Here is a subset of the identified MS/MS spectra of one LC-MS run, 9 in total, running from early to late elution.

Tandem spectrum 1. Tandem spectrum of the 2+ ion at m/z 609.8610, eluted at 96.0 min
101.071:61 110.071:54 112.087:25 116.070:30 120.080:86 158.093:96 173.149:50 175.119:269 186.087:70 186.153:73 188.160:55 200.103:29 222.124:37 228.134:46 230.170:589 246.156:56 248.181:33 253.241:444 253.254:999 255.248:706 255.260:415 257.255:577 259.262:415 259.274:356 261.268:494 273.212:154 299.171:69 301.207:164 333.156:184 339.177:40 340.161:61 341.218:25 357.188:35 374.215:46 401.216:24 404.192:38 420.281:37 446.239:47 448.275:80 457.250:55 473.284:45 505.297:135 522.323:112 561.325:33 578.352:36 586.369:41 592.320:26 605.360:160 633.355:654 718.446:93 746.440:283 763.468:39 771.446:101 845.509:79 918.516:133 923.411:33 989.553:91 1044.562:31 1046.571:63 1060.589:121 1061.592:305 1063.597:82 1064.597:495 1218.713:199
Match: [+229.1629]-AFGQIVQAR
Estimated confidence: 0.99
PTMs: a TMT 6/10/11-plex tag on the N-terminus; Molecular formula: C52[13C]4H92N15[15N]O14; Calculated monoisotopic mass: 1217.7083 Da
Matched peaks: 101.071 = imm Q, 112.087 = imm R-17, 120.080 = imm F, 158.093 = y1-17, 175.119 = y1, 230.170 = tag ion, 246.156 = y2, 273.212 = a1, 299.171 = internal GQI, 301.207 = b1, 333.156 = internal FGQ, 341.218 = internal QIV, 357.188 = y3-17, 374.215 = y3, 420.281 = a2, 446.239 = internal FGQI, 448.275 = b2, 473.284 = y4, 505.297 = b3, 586.369 = y5, 605.360 = a4, 633.355 = b4, 718.446 = a5, 746.440 = b5, 771.446 = y7, 845.509 = b6, 918.516 = y8, 1218.713 = precursor

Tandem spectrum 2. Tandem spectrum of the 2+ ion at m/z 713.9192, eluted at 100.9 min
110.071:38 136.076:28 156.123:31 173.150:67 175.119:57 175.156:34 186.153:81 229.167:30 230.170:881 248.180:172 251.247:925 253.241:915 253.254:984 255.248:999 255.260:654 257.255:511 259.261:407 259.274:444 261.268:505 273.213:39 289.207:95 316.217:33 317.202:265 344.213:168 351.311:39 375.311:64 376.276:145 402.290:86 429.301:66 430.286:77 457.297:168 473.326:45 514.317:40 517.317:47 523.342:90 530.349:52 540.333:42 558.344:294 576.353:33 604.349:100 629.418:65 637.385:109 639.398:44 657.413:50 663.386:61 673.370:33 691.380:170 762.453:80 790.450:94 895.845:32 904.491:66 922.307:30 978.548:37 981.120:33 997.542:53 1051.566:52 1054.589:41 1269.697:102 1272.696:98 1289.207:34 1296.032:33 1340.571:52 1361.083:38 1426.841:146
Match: [+229.1629]-SISSSVNFK[+229.1629]
Estimated confidence: 0.90
PTMs: a TMT 6/10/11-plex tag on the N-terminus and a TMT 6/10/11-plex tag on K9; Molecular formula: C58[13C]8H109N13[15N]2O19; Calculated monoisotopic mass: 1425.8233 Da
Matched peaks: 230.170 = tag ion, 289.207 = a1, 317.202 = b1, 376.276 = y1, 402.290 = a2, 430.286 = b2, 517.317 = b3, 523.342 = y2, 576.353 = a4, 604.349 = b4, 637.385 = y3, 663.386 = a5, 673.370 = b5-18, 691.380 = b5, 762.453 = a6, 790.450 = b6, 904.491 = b7, 997.542 = y7, 1051.566 = b8

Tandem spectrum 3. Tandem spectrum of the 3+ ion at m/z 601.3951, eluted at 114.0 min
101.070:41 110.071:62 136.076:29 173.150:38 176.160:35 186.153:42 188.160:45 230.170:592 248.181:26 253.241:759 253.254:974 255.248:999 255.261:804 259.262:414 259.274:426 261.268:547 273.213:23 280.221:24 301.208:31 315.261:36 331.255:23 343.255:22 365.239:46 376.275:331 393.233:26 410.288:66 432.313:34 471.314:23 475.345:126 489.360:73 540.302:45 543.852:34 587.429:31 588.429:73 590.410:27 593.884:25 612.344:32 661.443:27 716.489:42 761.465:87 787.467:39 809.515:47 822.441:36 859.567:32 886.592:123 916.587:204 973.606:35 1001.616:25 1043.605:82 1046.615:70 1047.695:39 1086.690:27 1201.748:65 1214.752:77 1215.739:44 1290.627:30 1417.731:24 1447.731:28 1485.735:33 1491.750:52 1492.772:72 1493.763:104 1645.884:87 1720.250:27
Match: [+229.1629]-K[+229.1629]LTN[+0.9840]GLQLVK[+229.1629]
Estimated confidence: 0.90
PTMs: a TMT 6/10/11-plex tag on the N-terminus, a TMT 6/10/11-plex tag on K1, deamidation on N4 and a TMT 6/10/11-plex tag on K10; Molecular formula: C74[13C]12H151N16[15N]3O21; Calculated monoisotopic mass: 1801.1646 Da
Matched peaks: 101.070 = imm Q, 230.170 = tag ion, 376.275 = y1, 475.345 = y2, 543.852 = b6^2, 587.429 = b1, 588.429 = y3, 716.489 = y4, 886.592 = y6, 916.587 = b4, 973.606 = b5, 1001.616 = y7, 1086.690 = b6, 1214.752 = b7, 1215.739 = y9

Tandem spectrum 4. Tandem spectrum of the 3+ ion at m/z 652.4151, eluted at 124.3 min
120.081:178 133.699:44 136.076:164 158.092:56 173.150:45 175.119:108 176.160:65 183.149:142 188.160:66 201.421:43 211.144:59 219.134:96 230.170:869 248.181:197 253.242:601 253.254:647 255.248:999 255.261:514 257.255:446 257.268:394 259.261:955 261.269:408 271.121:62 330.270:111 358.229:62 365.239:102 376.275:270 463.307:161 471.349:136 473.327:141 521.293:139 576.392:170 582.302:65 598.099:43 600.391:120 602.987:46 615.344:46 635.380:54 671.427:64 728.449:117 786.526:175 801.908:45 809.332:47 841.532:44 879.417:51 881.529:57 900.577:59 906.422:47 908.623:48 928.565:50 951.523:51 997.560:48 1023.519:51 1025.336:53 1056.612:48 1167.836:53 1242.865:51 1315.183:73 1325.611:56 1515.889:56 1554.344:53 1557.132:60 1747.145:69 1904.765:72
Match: K[+229.1629]LEQLSQIPIISK[+229.1629]
Estimated confidence: 0.90
PTMs: a TMT 6/10/11-plex tag on K1 and a TMT 6/10/11-plex tag on K13; Molecular formula: C84[13C]8H161N19[15N]2O24; Calculated monoisotopic mass: 1954.2232 Da
Matched peaks: 230.170 = tag ion, 330.270 = a1, 376.275 = y1, 463.307 = y2, 471.349 = b2, 576.392 = y3, 600.391 = b3, 728.449 = b4, 786.526 = y5, 841.532 = b5, 928.565 = b6

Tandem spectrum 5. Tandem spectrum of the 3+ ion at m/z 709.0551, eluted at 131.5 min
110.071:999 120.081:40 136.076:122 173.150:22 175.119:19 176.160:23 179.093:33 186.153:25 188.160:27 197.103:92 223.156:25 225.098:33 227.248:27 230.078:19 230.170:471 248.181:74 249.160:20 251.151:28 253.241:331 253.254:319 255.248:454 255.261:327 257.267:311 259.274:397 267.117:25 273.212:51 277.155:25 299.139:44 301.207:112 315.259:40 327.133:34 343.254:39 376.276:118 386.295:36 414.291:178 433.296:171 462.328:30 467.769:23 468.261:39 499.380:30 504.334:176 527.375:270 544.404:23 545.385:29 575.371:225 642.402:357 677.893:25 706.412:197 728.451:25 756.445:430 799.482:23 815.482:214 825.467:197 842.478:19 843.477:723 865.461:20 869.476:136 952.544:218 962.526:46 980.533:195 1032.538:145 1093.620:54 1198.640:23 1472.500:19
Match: [+229.1629]-ALLN[+0.9840]NSHLYYMAAGK[+229.1629]
Estimated confidence: 0.98
PTMs: a TMT 6/10/11-plex tag on the N-terminus, deamidation on N4 and a TMT 6/10/11-plex tag on K15; Molecular formula: C91[13C]8H155N21[15N]2O26S; Calculated monoisotopic mass: 2124.1443 Da
Matched peaks: 110.071 = imm H, 136.076 = imm Y, 197.103 = internal SH-28, 223.156 = internal HL-28, 225.098 = internal SH, 230.078 = internal N[+0.9840]N, 230.170 = tag ion, 249.160 = internal LY-28, 251.151 = internal HL, 273.212 = a1, 277.155 = internal LY, 299.139 = internal YY-28, 301.207 = b1, 327.133 = internal YY, 376.276 = y1, 386.295 = a2, 414.291 = b2, 433.296 = y2, 499.380 = a3, 504.334 = y3, 527.375 = b3, 575.371 = y4, 642.402 = b4, 706.412 = y5, 728.451 = a5, 756.445 = b5, 815.482 = a6, 825.467 = b6-18, 843.477 = b6, 869.476 = y6, 952.544 = a7, 962.526 = b7-18, 980.533 = b7, 1032.538 = y7, 1093.620 = b8

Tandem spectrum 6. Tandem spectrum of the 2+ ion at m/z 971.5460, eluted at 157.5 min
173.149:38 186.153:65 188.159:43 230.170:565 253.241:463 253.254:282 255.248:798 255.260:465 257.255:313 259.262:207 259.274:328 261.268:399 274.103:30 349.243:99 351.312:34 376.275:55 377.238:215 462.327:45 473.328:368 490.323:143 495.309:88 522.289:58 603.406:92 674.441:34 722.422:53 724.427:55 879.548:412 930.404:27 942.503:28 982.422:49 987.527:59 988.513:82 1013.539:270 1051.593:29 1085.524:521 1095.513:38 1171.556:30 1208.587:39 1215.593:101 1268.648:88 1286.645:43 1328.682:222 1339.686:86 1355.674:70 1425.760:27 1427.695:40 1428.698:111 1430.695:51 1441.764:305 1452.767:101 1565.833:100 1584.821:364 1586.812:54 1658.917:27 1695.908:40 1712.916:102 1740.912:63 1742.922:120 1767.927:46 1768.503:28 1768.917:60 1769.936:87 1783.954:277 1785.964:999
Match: [+229.1629]-FLLAGC[+57.0215]GDGTIIPK[+229.1629] + a sodium ion in place of a proton (+21.982 Da) (site open)
Estimated confidence: 0.90
Matched peaks: 230.170 = tag ion, 349.243 = a1, 376.275 = y1, 377.238 = b1, 462.327 = a2, 473.328 = y2, 490.323 = b2, 603.406 = b3, 674.441 = b4, 1051.593 = y8, 1085.524 = b8, 1268.648 = y10, 1339.686 = y11, 1452.767 = y12

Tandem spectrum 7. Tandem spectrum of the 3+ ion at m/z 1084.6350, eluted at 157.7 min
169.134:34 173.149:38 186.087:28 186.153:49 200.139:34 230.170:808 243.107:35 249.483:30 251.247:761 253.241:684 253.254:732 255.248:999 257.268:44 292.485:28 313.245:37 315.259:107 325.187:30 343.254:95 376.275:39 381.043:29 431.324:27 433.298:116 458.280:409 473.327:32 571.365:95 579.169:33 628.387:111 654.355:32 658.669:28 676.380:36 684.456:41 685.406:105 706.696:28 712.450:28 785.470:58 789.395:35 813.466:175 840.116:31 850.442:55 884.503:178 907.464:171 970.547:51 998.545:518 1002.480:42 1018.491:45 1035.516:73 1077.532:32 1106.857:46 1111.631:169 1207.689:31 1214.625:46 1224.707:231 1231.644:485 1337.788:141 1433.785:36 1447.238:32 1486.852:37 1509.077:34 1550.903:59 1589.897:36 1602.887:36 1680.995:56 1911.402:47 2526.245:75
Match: [+229.1629]-LN[+0.9840]LGGQANIIIVNLK[+229.1629]PVQGSSNEGK[+229.1629]
Estimated confidence: 0.99
PTMs: a TMT 6/10/11-plex tag on the N-terminus, deamidation on N2, a TMT 6/10/11-plex tag on K15 and a TMT 6/10/11-plex tag on K25; Molecular formula: C135[13C]12H250N35[15N]3O43; Calculated monoisotopic mass: 3250.8858 Da
Matched peaks: 230.170 = tag ion, 243.107 = internal GGQ, 315.259 = a1, 325.187 = internal PVQ, 343.254 = b1, 376.275 = y1, 433.298 = y2, 458.280 = b2, 571.365 = b3, 628.387 = b4, 676.380 = y4, 684.456 = internal VNLK[+229.1629], 685.406 = b5, 785.470 = a6, 813.466 = b6, 850.442 = y6, 884.503 = b7, 907.464 = y7, 970.547 = a8, 998.545 = b8, 1018.491 = y8-17, 1035.516 = y8, 1111.631 = b9, 1207.689 = b10-17, 1214.625 = y10-17, 1224.707 = b10, 1231.644 = y10, 1337.788 = b11, 1550.903 = b13

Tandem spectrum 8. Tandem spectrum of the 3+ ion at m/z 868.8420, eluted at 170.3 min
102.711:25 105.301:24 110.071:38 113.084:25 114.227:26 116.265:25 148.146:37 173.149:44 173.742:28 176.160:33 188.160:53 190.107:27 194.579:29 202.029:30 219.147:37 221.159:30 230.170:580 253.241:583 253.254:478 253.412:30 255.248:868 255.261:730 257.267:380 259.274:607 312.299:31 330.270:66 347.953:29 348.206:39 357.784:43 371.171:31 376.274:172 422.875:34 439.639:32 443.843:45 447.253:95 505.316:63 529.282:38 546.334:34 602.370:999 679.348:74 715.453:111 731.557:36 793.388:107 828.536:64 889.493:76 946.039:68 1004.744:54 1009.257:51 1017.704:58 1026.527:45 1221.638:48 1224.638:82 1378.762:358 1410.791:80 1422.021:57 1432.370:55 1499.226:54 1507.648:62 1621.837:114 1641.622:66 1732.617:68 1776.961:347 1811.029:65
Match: [+229.1629]-SSSSTNLK[+229.1629]DVLADLIPEK[+229.1629]
Estimated confidence: 0.90
PTMs: a TMT 6/10/11-plex tag on the N-terminus, a TMT 6/10/11-plex tag on K8 and a TMT 6/10/11-plex tag on K18; Molecular formula: C106[13C]12H201N24[15N]3O37; Calculated monoisotopic mass: 2603.4990 Da
Matched peaks: 230.170 = tag ion, 376.274 = y1, 505.316 = y2, 602.370 = y3, 679.348 = b5, 715.453 = y4, 793.388 = b6, 828.536 = y5, 1378.762 = b9, 1776.961 = b13

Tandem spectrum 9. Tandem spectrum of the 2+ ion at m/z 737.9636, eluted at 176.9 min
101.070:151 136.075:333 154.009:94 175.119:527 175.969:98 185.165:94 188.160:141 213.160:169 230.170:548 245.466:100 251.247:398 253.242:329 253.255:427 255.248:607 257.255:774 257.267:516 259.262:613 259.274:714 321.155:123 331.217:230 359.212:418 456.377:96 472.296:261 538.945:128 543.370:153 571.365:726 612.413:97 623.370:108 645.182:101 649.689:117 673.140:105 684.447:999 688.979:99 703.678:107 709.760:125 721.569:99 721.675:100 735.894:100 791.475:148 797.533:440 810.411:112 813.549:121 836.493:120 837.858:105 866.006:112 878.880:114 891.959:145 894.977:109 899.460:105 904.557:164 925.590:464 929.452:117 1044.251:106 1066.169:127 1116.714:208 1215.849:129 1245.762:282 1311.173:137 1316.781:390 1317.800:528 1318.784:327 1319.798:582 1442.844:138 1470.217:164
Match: [+229.1629]-ELVLLQVLYR
Estimated confidence: 0.99
PTMs: a TMT 6/10/11-plex tag on the N-terminus; Molecular formula: C67[13C]4H120N15[15N]O17; Calculated monoisotopic mass: 1473.9122 Da
Matched peaks: 101.070 = imm Q, 136.075 = imm Y, 175.119 = y1, 230.170 = tag ion, 321.155 = y2-17, 331.217 = a1, 359.212 = b1, 472.296 = b2, 543.370 = a3, 571.365 = b3, 684.447 = b4, 791.475 = y6, 797.533 = b5, 904.557 = y7, 925.590 = b6, 1116.714 = y9

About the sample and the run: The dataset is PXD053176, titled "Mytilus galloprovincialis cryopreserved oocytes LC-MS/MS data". The biological source of the sample is Mytilus galloprovincialis. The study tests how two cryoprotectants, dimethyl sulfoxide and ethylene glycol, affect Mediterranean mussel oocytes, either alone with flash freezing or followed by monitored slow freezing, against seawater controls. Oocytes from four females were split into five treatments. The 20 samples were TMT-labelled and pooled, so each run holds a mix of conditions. Protein extraction, acetone precipitation, TCEP reduction, iodoacetamide alkylation, trypsin digestion, TMT10plex labelling, multiplexing and pre-fractionation into 8 fractions; LC-ESI-MS/MS on an LTQ Orbitrap Elite. Sample details: material: oocytes; multiplexed conditions: seawater control, DMSO 1.5 M, ethylene glycol 1.5 M, each cryoprotectant with flash freezing or monitored slow freezing; fraction: 7. Proteins were cut into peptides with trypsin. Acquired on LTQ Orbitrap Elite.